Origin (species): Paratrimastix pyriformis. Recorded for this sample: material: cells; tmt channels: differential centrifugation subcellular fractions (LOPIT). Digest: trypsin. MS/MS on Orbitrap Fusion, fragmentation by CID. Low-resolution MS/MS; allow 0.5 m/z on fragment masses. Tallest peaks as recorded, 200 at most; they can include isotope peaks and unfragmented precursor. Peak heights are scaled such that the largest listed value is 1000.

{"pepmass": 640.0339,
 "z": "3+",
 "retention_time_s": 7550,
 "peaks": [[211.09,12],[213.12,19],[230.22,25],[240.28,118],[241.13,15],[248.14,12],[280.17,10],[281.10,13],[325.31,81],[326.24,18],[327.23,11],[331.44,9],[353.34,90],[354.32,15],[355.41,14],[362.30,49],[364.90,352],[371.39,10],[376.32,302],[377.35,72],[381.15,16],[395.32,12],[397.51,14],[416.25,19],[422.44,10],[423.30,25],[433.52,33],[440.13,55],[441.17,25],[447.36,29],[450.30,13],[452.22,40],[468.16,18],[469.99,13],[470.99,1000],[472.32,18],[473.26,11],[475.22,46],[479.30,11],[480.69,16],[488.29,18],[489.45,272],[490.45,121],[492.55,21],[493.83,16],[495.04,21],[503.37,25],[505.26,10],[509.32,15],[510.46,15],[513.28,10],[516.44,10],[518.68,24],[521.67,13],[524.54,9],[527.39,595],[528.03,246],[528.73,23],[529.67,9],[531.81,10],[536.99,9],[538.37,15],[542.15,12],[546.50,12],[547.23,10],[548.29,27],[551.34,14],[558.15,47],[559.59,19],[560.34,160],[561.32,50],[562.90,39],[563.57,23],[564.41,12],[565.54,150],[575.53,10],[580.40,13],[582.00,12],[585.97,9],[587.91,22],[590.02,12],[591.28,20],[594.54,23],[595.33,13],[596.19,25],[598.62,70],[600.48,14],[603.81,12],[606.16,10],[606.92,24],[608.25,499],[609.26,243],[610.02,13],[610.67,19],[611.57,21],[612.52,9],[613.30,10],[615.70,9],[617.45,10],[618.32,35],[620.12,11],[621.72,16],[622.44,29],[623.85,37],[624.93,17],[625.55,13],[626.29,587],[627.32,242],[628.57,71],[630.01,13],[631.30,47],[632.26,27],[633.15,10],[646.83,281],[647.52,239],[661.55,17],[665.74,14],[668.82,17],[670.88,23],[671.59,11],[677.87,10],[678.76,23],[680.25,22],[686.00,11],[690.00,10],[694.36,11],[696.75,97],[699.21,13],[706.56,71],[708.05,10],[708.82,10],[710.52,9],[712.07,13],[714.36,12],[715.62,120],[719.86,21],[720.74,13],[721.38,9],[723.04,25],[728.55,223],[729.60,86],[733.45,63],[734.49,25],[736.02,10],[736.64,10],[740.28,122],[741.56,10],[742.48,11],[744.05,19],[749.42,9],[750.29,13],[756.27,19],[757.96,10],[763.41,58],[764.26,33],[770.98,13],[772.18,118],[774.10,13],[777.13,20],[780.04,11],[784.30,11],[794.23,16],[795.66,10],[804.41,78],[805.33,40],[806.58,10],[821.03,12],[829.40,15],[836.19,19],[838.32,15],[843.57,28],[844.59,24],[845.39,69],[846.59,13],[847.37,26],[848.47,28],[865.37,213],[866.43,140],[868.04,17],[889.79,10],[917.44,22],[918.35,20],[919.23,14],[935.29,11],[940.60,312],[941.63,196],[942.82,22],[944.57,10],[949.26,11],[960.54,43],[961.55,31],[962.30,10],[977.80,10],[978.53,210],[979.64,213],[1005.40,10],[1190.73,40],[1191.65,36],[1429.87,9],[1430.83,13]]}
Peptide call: NDPISVPAALPDPAAIK(tmt)
How sure: 99%
Lower-ranked matches: n/a
Modified residues: a TMT 6/10/11-plex tag on K17
Elemental formula: C84[13C]4H145N20[15N]O26
Calculated monoisotopic mass: 1917.0774 Da
Precursor error: +1.3 ppm
Intensity explained: 63%
Residues whose order the peaks leave open: N1-D2, P3-I4, P13-A14
Fragment ions:
230.22,b2
364.90,y5^2
376.32,y1
377.35,y1 iso1
423.30,b4-NH3
470.99,y7^2
489.45,y2
490.45,y2 iso1
527.39,y8^2
560.34,y3
561.32,y3 iso1
562.90,y9^2
598.62,y10^2
608.25,b6-H2O
609.26,b6-H2O iso1
626.29,b6
627.32,b6 iso1
646.83,y11^2
670.88,b14-H2O^2
696.75,y12^2
715.62,b15^2
728.55,y5
729.60,y5 iso1
740.28,y13^2
772.18,b16^2
843.57,y6
848.47,b9-NH3
865.37,b9
866.43,b9 iso1
940.60,y7
941.63,y7 iso1
960.54,b10-H2O
978.53,b10
1190.73,b12
1191.65,b12 iso1